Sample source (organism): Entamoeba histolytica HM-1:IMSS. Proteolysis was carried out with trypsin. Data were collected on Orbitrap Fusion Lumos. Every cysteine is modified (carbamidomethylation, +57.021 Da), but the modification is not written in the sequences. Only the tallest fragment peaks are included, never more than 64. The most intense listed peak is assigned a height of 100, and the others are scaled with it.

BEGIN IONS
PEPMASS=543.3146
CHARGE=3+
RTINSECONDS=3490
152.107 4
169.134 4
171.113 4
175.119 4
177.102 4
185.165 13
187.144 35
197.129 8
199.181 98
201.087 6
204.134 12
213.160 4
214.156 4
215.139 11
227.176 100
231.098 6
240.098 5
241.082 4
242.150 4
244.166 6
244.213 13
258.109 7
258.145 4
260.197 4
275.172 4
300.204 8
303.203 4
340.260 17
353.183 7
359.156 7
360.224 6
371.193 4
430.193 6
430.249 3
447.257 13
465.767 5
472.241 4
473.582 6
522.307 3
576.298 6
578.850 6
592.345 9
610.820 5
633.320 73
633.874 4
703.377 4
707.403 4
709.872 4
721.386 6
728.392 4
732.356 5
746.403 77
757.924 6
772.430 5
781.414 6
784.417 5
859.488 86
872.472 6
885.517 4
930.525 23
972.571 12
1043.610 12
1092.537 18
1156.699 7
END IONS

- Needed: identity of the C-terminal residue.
  Lysine [K].

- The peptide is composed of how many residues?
  14 residues long.

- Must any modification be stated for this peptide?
  No.

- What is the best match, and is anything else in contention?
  {"LTEQLIANDKELLK": "high"}

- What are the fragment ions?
  y2 (260.197), y3(2+) (187.144), y7 (859.488), y7(2+) (430.249), y8 (930.525), y8(2+) (465.767), y9 (1043.610), y9(2+) (522.307), y10 (1156.699), y10(2+) (578.850), y12(2+) (707.403), y13(2+) (757.924), b2 (215.139), b4 (472.241), y11-H2O(2+) (633.874), b2-H2O (197.129), int. EQL-H2O (353.183), int. TEQ (359.156), int. EQL (371.193)

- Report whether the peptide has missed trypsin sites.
  Missed cleavage count: 1; located after K10.

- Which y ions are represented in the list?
  y2, y3, y7, y8, y9, y10, y12 and y13.